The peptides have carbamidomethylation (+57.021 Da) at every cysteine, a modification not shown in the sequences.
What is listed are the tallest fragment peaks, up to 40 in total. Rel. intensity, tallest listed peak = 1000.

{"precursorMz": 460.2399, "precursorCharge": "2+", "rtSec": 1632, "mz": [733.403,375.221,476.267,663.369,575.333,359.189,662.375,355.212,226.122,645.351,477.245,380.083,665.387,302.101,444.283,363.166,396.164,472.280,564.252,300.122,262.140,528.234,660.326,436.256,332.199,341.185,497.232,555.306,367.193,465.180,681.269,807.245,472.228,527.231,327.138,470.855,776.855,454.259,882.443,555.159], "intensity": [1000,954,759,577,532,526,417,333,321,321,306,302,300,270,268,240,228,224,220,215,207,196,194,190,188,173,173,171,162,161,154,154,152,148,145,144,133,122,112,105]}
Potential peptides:
1) GEASVTIDK (0.99)
Elemental formula: C38H66N10O16
Error: -0.6 ppm
Share of listed intensity explained: 41%
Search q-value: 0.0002
Residues the ladder does not order: G1-E2, D8-K9
Peaks accounted for:
| m/z | ion |
|---|---|
| 262.140 | y2 |
| 375.221 | y3 |
| 476.267 | y4 |
| 575.333 | y5 |
| 662.375 | y6 |
| 733.403 | y7 |
| 645.351 | y6-NH3 |
| 359.189 | ASVT internal |

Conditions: Organism: Escherichia coli. Conditions of this sample: run type: fraction series; extract: tryptic digest, SCX StageTip fractionation; fraction: SCX fraction 2. For digestion, trypsin was used. MS/MS acquired on timsTOF Pro.